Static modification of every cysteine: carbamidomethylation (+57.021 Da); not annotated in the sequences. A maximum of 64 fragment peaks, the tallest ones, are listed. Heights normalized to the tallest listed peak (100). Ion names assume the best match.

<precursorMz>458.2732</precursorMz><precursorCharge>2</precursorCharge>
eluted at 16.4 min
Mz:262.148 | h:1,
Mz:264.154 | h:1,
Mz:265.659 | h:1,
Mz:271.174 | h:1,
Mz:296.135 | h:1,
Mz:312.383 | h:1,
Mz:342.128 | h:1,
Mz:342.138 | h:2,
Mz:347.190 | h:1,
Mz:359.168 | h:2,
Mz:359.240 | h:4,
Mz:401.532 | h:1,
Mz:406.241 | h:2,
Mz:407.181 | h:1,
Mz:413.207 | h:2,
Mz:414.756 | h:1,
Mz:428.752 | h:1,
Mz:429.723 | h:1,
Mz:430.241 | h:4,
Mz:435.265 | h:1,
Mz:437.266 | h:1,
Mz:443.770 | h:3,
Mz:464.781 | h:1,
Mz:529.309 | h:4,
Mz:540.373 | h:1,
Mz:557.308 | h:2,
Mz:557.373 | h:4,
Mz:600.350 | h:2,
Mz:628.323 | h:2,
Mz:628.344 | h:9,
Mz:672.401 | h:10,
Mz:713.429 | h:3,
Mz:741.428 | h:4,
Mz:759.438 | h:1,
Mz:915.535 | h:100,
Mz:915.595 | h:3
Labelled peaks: parent (915.535) | y6 (672.401) | b6 (628.344) | a5 (529.309) | b7 (741.428) | y5 (557.373) | y3 (359.240) | a7 (713.429) | b5 (557.308) | y7-NH3²⁺ (406.241) | b3 (359.168) | a6 (600.350) | b3-NH3 (342.138) | y2-NH3 (271.174) | y7²⁺ (414.756)
Possible peptides:
1. SRDVVALR	0.99
Formula: C38H70N14O12 | Calculated monoisotopic mass: 914.5298 Da | Intensity explained: 82% | Bond coverage: 6 of 7 | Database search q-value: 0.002 | Protein: Cell development regulator SpmY (spmY, A0A0H3C7R4) | Organism: Caulobacter vibrioides | Residues the ladder does not order: none

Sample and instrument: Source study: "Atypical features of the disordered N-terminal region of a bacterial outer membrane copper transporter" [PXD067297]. Species sampled: Caulobacter vibrioides NA1000. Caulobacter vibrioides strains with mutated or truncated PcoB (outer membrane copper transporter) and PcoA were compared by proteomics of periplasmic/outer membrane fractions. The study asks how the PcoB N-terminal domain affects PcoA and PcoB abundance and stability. The sample: strain: NA1000; medium: PYE. The protease here was trypsin. Instrument of acquisition: timsTOF Pro.